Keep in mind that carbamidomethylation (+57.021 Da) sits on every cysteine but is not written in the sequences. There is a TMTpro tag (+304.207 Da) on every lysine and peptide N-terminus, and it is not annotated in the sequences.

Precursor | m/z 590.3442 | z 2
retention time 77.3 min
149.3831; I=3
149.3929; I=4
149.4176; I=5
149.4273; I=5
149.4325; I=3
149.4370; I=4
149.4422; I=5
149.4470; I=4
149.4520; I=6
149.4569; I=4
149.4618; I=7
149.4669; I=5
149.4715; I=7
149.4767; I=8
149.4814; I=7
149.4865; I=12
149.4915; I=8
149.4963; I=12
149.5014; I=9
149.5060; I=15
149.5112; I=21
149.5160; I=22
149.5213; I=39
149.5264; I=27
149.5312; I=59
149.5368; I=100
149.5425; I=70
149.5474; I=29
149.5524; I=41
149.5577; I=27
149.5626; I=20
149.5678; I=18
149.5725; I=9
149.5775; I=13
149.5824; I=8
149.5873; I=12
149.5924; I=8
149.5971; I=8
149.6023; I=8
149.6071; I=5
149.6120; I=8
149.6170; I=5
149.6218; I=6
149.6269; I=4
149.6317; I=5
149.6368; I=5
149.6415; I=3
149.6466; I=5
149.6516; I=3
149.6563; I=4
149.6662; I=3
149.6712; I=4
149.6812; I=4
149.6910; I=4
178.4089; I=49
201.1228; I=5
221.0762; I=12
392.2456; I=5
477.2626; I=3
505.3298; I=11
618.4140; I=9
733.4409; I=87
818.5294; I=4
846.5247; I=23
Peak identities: 221.0762 y2 +SD; 392.2456 b1 +S; 505.3298 b2 +L; 618.4140 b3 +L; 733.4409 b4 +D; 846.5247 b5 +I; 818.5294 a5
Leading candidate: SLLDIISD, probability 0.98
Molecular formula: C46[13C]7H91N9[15N]2O18; Error: +1.6 ppm; Matched intensity: 16%; Bonds covered: 6 of 7; Protein match: Sec1 family domain-containing protein 1 (SCFD1, Q8WVM8); Taxon: Homo sapiens; Neutral mass: 1178.674 Da; Cleavage: one end was not made by the enzyme; Order not fixed by the main ion series: S7-D8

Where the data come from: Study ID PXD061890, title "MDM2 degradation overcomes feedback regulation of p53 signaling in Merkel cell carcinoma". The specimen is from Homo sapiens. Proteolysis was carried out with trypsin. The peptide ions were fragmented by HCD; the mass spectrometer was Orbitrap Fusion Lumos.